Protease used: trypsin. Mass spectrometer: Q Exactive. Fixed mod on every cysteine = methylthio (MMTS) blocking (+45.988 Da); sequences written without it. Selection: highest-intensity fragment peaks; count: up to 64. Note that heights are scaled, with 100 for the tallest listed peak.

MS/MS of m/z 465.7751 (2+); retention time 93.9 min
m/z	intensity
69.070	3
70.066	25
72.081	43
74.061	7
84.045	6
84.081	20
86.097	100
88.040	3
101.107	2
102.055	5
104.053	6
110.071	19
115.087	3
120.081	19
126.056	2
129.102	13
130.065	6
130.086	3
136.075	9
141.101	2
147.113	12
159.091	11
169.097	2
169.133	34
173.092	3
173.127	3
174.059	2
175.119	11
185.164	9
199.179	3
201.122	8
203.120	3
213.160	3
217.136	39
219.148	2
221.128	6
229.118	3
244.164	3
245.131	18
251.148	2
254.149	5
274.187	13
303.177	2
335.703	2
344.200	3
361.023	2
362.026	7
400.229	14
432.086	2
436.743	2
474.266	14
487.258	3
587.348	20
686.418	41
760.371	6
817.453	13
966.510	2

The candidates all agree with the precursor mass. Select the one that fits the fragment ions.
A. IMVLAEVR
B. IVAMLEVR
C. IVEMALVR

A, peptide IMVLAEVR.

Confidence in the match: very high, 99%
Marked peaks:
ion	m/z
imm(L/I)	86.097
imm(V)	72.081
y6	686.418
a2	217.136
y5	587.348
b2	245.131
y7-H2O²⁺	400.229
y4	474.266
y2	274.187
y7	817.453
y1	175.119
internal VL-CO	185.164
internal EV-CO	201.122
imm(E-H2O)	84.045
imm(M)	104.053
imm(E)	102.055
internal EV	229.118
internal VL	213.160
b3	344.200